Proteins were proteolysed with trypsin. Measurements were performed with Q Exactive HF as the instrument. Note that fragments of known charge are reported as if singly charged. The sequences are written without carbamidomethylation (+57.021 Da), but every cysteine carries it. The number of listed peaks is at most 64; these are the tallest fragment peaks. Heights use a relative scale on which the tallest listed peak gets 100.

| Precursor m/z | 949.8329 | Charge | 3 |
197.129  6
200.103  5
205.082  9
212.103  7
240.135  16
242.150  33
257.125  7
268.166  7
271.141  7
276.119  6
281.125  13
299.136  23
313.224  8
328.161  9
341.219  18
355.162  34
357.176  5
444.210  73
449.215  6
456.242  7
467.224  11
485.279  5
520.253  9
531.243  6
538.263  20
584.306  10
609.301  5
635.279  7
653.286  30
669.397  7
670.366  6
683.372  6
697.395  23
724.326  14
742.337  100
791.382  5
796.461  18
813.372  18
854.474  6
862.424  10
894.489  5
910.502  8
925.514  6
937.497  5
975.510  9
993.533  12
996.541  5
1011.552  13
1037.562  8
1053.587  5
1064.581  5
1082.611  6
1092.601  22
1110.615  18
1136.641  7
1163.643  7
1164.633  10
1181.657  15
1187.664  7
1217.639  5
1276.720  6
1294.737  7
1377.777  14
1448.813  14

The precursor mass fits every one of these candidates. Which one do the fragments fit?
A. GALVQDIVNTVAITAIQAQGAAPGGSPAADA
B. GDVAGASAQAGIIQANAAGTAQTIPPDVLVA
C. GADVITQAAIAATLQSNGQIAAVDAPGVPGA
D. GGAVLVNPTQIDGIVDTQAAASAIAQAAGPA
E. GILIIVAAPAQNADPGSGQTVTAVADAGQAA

GALVQDIVNTVAITAIQAQGAAPGGSPAADA, labeled A. b and y ions matched to peaks: 16 for A, 0 for B, 3 for C, 1 for D and 0 for E.

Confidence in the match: 0.99
Interpreted peaks: internal QA at 200.10; y(2) at 205.08; internal PGG at 212.10; internal AAP at 240.14; b(3) at 242.15; internal AQG at 257.13; y(3) at 276.12; internal PGGS at 299.14; a(4) at 313.22; internal QAQ at 328.16; b(4) at 341.22; internal PAAD at 355.16; internal QDI at 357.18; y(5) at 444.21; internal PGGSPA at 467.22; y(6) at 531.24; b(6) at 584.31; a(7) at 669.40; b(7) at 697.40; y(9)-H2O at 724.33; y(9) at 742.34; b(8) at 796.46; y(10) at 813.37; b(9) at 910.50; b(10)-H2O at 993.53; b(10) at 1011.55; b(11)-H2O at 1092.60; b(11) at 1110.62; b(12)-H2O at 1163.64; b(12)-NH3 at 1164.63; b(12) at 1181.66; b(13)-H2O at 1276.72; b(13) at 1294.74; b(14)-H2O at 1377.78; b(15)-H2O at 1448.81